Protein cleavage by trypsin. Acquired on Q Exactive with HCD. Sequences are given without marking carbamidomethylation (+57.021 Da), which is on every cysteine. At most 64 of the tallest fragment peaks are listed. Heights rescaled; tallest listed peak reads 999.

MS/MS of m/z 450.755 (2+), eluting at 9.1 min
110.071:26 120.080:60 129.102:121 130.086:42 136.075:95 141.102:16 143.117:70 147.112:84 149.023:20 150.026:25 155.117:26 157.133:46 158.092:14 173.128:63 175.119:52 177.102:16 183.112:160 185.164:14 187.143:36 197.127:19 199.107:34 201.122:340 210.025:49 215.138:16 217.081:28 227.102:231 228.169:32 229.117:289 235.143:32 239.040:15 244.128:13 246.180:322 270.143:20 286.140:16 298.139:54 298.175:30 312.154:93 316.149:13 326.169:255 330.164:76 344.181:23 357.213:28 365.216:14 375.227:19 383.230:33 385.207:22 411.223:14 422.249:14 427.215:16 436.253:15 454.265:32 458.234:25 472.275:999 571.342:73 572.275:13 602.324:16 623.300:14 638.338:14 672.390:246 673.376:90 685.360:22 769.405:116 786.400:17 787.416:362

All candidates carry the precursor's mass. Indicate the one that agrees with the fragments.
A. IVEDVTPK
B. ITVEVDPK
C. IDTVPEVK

Answer: C, IDTVPEVK.

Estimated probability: 99%
Peak annotations:
| m/z | ion |
|---|---|
| 129.10 | y_1-18 |
| 130.09 | y_1-17 |
| 147.11 | y_1 |
| 197.13 | int. VP |
| 199.11 | int. PE-28 |
| 201.12 | a_2 |
| 217.08 | int. DT |
| 227.10 | int. PE |
| 228.17 | y_2-18 |
| 229.12 | b_2 |
| 246.18 | y_2 |
| 298.14 | int. DTV-18 |
| 298.18 | int. TVP |
| 312.15 | b_3-18 |
| 316.15 | int. DTV |
| 326.17 | int. VPE |
| 330.16 | b_3 |
| 357.21 | y_3-18 |
| 375.23 | y_3 |
| 385.21 | y_7-18(2+) |
| 411.22 | b_4-18 |
| 427.22 | int. TVPE |
| 454.27 | y_4-18 |
| 472.28 | y_4 |
| 571.34 | y_5 |
| 672.39 | y_6 |
| 769.41 | y_7-18 |
| 787.42 | y_7 |